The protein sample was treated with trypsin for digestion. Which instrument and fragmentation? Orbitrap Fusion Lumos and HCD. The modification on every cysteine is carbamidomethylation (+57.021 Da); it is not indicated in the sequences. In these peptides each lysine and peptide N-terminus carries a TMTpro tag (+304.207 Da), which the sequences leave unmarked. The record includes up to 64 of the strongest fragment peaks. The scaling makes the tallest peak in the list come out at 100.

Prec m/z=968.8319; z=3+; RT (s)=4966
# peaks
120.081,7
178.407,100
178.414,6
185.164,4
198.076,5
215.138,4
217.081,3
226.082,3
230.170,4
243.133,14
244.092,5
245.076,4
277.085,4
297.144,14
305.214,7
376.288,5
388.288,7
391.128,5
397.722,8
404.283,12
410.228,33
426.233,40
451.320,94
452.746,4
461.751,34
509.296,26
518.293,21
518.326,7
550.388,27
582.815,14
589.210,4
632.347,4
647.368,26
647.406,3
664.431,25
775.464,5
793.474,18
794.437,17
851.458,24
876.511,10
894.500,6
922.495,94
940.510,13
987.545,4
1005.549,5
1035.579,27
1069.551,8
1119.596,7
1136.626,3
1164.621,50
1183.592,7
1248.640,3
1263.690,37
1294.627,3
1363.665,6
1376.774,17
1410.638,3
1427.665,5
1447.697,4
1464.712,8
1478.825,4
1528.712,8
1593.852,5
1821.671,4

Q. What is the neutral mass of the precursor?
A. The neutral mass is 2903.474 Da, from (m/z − 1.00728) × 3.

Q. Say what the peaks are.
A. 451.320: y1 | 550.388: y2 | 664.431: y3 | 793.474: y4 | 940.510: y5 | 1069.551: y6 | 1183.592: y7 | 1427.665: y9 | 1528.712: y10 | 404.283: b1 | 518.326: b2 | 647.368: b3 | 794.437: b4 | 851.458: b5 | 922.495: b6 | 1035.579: b7 | 1164.621: b8 | 1263.690: b9 | 1376.774: b10 | 647.406: y3-NH3 | 775.464: y4-H2O | 876.511: y5-CH4SO | 461.751: y5-H2O²⁺ | 1005.549: y6-CH4SO | 1119.596: y7-CH4SO | 1248.640: y8-CH4SO | 1294.627: y8-H2O | 1363.665: y9-CH4SO | 1410.638: y9-NH3 | 1464.712: y10-CH4SO | 376.288: a1 | 894.500: a6 | 1136.626: a8 | 215.138: int IT | 217.081: int TD | 226.082: int NE-H2O | 243.133: int LE | 244.092: int NE | 245.076: int DE | 277.085: int EM[+15.9949] | 391.128: int NEM[+15.9949] | 120.081: F immonium | 305.214: tag ion

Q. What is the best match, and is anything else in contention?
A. VNEFGALEVITDENEM[+15.9949]ENVK [99%]